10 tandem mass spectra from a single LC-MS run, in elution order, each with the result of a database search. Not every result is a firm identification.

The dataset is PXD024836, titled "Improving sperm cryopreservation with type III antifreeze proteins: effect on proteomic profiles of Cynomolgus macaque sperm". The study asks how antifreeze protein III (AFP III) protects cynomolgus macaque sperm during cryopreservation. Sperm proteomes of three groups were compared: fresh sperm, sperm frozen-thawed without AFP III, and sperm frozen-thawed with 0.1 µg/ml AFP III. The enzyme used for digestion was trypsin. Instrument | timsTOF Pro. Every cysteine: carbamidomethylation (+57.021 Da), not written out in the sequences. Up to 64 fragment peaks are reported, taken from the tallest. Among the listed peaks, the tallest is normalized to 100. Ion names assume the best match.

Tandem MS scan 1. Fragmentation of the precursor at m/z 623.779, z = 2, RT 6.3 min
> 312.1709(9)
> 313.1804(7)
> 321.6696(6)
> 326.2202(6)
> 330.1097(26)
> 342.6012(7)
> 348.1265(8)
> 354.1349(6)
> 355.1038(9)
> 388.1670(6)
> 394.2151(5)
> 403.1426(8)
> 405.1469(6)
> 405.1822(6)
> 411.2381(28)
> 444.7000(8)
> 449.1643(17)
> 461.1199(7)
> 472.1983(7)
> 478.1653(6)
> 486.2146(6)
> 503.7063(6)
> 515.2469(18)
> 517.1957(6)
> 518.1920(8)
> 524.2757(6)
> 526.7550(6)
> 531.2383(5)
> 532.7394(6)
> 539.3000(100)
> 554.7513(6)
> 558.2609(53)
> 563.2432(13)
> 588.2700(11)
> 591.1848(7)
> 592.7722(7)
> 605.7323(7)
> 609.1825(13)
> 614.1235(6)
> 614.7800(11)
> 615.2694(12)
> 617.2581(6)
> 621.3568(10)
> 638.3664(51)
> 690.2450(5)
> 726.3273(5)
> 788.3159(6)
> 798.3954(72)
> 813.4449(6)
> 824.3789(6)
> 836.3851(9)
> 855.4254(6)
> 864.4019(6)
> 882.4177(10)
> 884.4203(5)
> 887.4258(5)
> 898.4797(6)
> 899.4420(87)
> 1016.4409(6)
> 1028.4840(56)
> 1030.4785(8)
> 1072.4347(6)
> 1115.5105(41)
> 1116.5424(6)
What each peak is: 312.17: y2 | 411.24: y3 | 539.30: y4 | 638.37: y5 | 798.40: y6 | 899.44: y7 | 1028.48: y8 | 1115.51: y9 | 558.26: y9^2 | 449.16: b4 | 1072.43: b9 | 394.22: y3-17 | 882.42: y7-17 | 330.11: b3-18 | 591.18: b5-18 | 690.25: b6-18 | 614.78: precursor-18^2 | 615.27: precursor-17^2
Rank 1: MSETCVQVHR (0.99)

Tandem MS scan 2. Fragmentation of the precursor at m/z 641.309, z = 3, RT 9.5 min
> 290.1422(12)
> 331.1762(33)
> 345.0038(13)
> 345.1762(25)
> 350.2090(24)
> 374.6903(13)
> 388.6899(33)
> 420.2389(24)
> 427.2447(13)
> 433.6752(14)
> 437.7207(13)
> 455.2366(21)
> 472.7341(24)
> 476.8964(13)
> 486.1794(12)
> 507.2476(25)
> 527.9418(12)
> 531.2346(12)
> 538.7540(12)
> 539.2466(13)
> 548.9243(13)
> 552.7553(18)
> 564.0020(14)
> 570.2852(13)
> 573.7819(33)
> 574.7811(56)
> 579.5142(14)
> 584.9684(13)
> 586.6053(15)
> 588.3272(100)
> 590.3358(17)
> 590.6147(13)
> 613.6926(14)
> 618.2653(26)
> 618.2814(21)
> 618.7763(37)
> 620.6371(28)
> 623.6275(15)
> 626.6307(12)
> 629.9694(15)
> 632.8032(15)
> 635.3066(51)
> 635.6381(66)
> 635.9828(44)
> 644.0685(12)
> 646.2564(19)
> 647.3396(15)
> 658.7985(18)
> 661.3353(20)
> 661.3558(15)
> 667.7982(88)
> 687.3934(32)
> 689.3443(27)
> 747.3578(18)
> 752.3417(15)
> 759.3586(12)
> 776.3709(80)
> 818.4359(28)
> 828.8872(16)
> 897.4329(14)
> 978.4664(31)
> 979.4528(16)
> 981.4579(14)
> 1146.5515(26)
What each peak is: 420.24: y4 | 588.33: y6 | 687.39: y7 | 818.44: y8 | 978.47: y9 | 1146.55: y11 | 573.78: y11^2 | 455.24: b5 | 689.34: b7 | 345.18: b7^2 | 776.37: b8 | 388.69: b8^2 | 472.73: b10^2 | 552.76: b11^2 | 618.28: b12^2 | 667.80: b13^2 | 759.36: b8-17 | 658.80: b13-18^2 | 828.89: b17-18^2 | 635.31: precursor-18^3 | 635.64: precursor-17^3
Rank 1: RGPSGPHSPACMVPAATTK (0.90)

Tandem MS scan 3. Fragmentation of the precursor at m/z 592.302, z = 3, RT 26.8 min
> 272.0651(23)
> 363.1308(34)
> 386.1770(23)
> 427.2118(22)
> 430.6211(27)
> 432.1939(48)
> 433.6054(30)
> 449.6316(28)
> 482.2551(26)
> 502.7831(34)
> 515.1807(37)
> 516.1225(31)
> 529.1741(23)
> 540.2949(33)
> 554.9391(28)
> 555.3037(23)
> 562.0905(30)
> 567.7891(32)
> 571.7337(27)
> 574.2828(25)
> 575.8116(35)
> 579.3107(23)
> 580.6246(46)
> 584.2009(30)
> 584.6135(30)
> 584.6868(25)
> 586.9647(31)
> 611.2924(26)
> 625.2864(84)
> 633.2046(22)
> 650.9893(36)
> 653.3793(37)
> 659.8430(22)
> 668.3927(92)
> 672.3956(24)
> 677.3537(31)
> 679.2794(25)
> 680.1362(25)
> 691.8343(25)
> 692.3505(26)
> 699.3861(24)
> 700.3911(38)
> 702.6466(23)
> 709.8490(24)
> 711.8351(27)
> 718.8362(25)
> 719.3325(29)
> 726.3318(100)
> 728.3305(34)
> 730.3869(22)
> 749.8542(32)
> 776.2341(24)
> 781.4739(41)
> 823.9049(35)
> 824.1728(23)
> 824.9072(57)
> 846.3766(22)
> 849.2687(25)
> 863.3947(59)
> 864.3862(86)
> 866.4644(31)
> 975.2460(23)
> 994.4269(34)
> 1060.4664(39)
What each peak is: 625.29: y5 | 726.33: y6 | 863.39: y7 | 432.19: y7^2 | 994.43: y8 | 718.84: y12^2 | 823.90: y14^2 | 555.30: b5 | 668.39: b6 | 781.47: b7 | 575.81: b10^2 | 659.84: b12-18^2 | 427.21: internal PISE | 540.29: internal PISEL | 653.38: internal PISELL | 719.33: y12^2 iso1
Rank 1: KPISELLMHTGETYR (0.99)

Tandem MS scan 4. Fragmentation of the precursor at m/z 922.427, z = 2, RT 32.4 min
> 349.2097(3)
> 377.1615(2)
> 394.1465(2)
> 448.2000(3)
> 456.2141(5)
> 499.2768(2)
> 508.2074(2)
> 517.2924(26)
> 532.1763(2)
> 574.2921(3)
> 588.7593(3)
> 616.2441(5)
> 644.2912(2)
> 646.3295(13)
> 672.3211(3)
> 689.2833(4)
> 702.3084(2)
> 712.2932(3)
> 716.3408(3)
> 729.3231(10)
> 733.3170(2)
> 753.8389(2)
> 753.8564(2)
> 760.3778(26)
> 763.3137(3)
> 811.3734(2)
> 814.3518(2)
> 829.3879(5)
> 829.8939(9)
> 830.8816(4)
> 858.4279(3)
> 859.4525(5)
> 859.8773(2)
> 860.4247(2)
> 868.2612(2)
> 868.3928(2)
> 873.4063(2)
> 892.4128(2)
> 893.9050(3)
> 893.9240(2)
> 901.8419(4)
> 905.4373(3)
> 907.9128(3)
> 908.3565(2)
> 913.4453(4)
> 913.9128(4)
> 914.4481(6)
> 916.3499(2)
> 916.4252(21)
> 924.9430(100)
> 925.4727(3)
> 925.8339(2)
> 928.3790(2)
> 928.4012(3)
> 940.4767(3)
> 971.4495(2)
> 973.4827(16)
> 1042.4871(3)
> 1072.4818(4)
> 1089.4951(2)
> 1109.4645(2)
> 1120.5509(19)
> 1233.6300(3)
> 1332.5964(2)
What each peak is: 377.16: y3 | 448.20: y4 | 971.45: y8 | 1042.49: y9 | 829.39: y14^2 | 893.92: y15^2 | 689.28: b6 | 873.41: b8 | 508.21: b5-18 | 913.91: precursor-17^2 | 829.89: y14^2 iso1
Rank 1: GEPQNYLAHTWVADDK (0.90)

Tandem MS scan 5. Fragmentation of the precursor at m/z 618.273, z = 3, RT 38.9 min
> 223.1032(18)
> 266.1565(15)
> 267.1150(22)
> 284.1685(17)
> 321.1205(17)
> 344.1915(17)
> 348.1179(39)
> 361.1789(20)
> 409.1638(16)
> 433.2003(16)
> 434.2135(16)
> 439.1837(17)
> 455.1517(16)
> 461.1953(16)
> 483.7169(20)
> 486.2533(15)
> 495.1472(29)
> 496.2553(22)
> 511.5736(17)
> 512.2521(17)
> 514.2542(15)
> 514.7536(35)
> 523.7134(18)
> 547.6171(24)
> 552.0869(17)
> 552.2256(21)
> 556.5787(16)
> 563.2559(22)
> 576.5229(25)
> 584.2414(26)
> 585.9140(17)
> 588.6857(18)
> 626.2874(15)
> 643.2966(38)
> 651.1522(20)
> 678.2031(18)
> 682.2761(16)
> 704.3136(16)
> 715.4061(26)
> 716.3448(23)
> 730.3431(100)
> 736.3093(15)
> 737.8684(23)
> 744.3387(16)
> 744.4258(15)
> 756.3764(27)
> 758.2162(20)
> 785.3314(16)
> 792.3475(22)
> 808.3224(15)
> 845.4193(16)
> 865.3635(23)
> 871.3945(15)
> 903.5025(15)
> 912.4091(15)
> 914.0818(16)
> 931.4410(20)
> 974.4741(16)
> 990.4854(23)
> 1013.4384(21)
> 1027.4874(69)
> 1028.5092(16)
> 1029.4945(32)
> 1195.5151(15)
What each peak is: 284.17: y2 | 643.30: y5 | 756.38: y6 | 1027.49: y9 | 514.25: y9^2 | 744.34: y13^2 | 266.16: y2-18 | 348.12: b3-18 | 808.32: b7-18
Rank 1: DSYMDTLPSSLTEEHK (0.90)

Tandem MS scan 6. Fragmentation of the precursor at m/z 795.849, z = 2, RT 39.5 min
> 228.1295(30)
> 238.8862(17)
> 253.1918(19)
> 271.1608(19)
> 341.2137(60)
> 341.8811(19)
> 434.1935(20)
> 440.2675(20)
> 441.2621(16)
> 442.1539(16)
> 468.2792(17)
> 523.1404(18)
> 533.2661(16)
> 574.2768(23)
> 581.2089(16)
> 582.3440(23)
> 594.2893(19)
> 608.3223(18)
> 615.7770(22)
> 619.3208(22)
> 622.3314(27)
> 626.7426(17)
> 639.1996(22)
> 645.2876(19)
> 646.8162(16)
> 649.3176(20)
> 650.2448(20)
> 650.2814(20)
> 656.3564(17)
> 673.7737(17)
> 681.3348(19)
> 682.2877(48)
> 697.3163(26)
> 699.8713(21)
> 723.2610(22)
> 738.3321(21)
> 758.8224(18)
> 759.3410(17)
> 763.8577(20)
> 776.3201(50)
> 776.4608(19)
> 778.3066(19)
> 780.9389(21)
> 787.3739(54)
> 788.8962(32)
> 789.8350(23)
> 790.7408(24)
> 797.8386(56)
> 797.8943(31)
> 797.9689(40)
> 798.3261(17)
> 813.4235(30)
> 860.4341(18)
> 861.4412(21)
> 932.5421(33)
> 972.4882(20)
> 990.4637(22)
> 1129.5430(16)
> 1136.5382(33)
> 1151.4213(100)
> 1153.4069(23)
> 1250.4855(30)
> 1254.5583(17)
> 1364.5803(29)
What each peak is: 645.29: y5 | 1151.42: y9 | 1250.49: y10 | 682.29: y11^2 | 228.13: b2 | 341.21: b3 | 673.77: y11-17^2
Rank 1: NILVDEM[+15.9949]DMMHAR (0.65); else NILVDEMDMM[+15.9949]HAR (0.10); else NILVDEMDM[+15.9949]MHAR (0.10)
Localization is not certain.

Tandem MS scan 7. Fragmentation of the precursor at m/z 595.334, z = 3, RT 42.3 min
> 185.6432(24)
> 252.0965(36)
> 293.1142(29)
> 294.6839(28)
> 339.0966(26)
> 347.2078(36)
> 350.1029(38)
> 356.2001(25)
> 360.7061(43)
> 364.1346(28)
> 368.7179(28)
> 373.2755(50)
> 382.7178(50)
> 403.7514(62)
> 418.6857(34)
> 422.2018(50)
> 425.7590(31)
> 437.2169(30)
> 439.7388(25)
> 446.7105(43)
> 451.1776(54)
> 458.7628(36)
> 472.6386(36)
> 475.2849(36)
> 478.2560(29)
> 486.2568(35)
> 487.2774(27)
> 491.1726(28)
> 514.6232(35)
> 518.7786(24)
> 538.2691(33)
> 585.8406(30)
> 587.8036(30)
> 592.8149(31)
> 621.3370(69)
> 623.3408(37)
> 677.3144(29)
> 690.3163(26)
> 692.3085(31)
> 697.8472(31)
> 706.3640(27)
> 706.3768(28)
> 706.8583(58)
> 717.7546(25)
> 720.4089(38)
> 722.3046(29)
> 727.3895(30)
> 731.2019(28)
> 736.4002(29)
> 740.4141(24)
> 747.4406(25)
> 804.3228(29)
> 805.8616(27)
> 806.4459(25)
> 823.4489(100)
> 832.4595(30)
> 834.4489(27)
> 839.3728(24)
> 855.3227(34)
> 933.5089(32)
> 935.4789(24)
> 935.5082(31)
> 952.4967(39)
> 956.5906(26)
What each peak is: 373.28: y3 | 368.72: y6^2 | 823.45: y7 | 621.34: b5 | 720.41: b6 | 360.71: b6^2 | 706.36: b12^2 | 933.51: y8-18 | 475.28: b4-18 | 697.85: b12-17^2 | 451.18: internal SAYE
Rank 1: NIHKQVIQSAYEIIK (0.90)

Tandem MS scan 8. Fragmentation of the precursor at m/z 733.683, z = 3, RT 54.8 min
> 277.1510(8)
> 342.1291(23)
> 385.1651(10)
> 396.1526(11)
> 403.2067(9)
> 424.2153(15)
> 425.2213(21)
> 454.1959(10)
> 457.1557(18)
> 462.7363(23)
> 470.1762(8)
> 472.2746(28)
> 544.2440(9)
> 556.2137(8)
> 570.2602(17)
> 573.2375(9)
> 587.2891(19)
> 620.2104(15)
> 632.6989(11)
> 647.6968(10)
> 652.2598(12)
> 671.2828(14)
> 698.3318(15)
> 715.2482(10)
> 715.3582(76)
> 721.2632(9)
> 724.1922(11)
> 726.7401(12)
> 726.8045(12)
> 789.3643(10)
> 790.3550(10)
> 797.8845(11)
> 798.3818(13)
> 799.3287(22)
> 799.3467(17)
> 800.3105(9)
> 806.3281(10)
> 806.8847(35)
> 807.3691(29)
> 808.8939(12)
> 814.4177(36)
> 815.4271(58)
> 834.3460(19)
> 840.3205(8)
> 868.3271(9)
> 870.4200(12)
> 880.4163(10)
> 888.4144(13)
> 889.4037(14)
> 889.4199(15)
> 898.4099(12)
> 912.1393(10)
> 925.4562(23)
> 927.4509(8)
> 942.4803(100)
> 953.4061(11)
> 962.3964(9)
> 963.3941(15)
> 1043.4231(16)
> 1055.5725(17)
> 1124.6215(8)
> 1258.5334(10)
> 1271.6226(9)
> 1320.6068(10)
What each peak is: 472.27: y4 | 715.36: y6 | 814.42: y7 | 942.48: y8 | 1055.57: y9 | 1271.62: y11 | 806.88: y14^2 | 888.41: y15^2 | 277.15: b2 | 424.22: b3 | 587.29: b4 | 1043.42: b8 | 698.33: y6-17 | 925.46: y8-17 | 462.74: y8-18^2 | 797.88: y14-18^2 | 798.38: y14-17^2 | 342.13: internal PED | 457.16: internal PEDD | 671.28: internal PEDDTI
Rank 1: IYFYPEDDTIQVNEPEVK (0.99)

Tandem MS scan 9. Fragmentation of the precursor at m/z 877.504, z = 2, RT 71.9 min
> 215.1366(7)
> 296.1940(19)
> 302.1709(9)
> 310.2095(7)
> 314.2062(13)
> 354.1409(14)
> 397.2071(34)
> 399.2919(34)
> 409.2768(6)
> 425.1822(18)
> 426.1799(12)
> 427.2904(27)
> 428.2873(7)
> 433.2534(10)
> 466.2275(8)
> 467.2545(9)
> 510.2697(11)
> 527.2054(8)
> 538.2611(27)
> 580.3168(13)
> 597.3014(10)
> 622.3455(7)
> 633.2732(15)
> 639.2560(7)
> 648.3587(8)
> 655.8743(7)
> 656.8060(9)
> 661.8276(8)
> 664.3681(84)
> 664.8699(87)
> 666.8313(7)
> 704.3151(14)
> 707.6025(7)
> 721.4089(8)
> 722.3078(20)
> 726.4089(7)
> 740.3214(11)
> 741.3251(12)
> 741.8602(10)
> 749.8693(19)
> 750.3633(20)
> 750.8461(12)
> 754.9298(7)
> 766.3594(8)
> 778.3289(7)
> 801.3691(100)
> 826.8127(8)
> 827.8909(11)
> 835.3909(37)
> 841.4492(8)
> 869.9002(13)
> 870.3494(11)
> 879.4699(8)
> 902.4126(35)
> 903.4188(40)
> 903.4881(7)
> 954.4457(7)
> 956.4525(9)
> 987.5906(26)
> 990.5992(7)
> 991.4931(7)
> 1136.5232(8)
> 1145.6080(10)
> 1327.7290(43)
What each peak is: 987.59: y9 | 1327.73: y12 | 664.37: y12^2 | 215.14: b2 | 314.21: b3 | 427.29: b4 | 296.19: b3-18 | 409.28: b4-18 | 399.29: a4 | 310.21: internal VIP | 664.87: y12^2 iso1
Rank 1: LTVIPQDPVLFVGTVR (0.90)

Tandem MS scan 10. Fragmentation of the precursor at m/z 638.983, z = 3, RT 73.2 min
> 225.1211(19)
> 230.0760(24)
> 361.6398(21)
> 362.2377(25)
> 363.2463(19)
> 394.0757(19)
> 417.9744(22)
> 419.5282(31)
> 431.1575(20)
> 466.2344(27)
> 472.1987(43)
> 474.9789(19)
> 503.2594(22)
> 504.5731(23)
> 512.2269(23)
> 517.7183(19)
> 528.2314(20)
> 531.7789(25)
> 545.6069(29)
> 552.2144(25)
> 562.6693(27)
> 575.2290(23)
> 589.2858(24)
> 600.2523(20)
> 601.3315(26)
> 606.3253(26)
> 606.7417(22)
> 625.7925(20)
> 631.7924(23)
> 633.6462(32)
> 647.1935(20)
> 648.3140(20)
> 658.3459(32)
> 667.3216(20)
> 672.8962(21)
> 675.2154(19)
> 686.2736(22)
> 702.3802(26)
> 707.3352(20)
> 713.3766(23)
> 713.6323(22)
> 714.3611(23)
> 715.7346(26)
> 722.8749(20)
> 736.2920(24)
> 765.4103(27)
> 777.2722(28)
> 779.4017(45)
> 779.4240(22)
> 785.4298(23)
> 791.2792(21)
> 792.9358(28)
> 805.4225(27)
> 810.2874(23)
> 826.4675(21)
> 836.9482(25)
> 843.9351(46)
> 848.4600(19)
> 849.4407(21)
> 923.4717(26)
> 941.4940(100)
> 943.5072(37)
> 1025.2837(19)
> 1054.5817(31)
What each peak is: 826.47: y7 | 941.49: y8 | 1054.58: y9 | 601.33: y10^2 | 658.35: y11^2 | 230.08: b2 | 472.20: b4 | 600.25: b5 | 923.47: y8-18 | 713.38: y12-18^2
Rank 1: NDEIQNFIDTLNHTLK (0.90)